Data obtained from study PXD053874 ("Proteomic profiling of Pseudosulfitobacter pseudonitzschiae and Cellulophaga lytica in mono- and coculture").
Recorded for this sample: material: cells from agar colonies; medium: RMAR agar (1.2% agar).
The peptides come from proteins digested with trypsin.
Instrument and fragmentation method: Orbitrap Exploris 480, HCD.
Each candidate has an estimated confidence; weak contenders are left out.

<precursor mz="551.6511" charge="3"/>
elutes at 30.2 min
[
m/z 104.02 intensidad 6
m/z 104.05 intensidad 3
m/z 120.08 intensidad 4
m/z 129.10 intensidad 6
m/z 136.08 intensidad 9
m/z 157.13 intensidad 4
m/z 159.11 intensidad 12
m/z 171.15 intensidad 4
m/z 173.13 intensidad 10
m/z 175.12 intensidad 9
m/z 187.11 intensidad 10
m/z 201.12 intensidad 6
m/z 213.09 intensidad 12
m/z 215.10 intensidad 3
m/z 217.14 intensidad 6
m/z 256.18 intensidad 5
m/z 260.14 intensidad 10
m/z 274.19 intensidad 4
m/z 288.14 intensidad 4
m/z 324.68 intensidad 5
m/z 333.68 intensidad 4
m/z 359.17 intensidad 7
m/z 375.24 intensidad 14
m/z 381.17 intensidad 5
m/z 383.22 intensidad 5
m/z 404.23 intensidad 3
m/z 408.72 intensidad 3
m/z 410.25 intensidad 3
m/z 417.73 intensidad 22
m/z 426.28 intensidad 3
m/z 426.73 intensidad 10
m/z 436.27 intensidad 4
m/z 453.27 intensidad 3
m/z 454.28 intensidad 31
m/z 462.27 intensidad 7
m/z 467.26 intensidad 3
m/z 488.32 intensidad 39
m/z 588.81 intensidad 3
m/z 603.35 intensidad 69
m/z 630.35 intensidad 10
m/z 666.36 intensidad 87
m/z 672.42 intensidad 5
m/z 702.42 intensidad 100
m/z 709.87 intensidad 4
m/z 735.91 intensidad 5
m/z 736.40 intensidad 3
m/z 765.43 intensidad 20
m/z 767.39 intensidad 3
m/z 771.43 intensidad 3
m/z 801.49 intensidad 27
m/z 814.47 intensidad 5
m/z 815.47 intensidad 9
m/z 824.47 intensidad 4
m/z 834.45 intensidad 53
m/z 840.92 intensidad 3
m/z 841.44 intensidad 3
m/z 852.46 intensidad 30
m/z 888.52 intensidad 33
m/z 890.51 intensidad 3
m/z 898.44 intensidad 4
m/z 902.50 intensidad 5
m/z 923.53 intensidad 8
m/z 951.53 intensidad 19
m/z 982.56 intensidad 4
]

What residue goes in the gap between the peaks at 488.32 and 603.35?
Gap 115.03: aspartate (D), residue mass 115.03.

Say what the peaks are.
mz,ion
175.12,y1 +R
274.19,y2 +V
375.24,y3 +T
488.32,y4 +L
603.35,y5 +D
702.42,y6 +V
801.49,y7 +V
888.52,y8 +S
256.18,b2 +RV
454.28,b4 +PT
666.36,b6 +PD
333.68,b6++
765.43,b7 +V
383.22,b7++
852.46,b8 +S
426.73,b8++
951.53,b9 +V
436.27,b4-H2O
324.68,b6-H2O++
834.45,b8-H2O
417.73,b8-H2O++
467.26,b9-H2O++
426.28,a4
923.53,a9
159.11,int VS-CO
173.13,int TV-CO
187.11,int VS
201.12,int TV
213.09,int PD
215.10,int DV

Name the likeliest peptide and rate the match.
RVPTPDVSVVDLTVR
ID confidence: 99%
Not ruled out: none

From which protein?
Glyceraldehyde-3-phosphate dehydrogenase (Celly_2598, F0R9S0, Cellulophaga lytica), residues 233 to 247.

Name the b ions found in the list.
b2, b4, b6, b7, b8 and b9.

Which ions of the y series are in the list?
y1, y2, y3, y4, y5, y6, y7 and y8.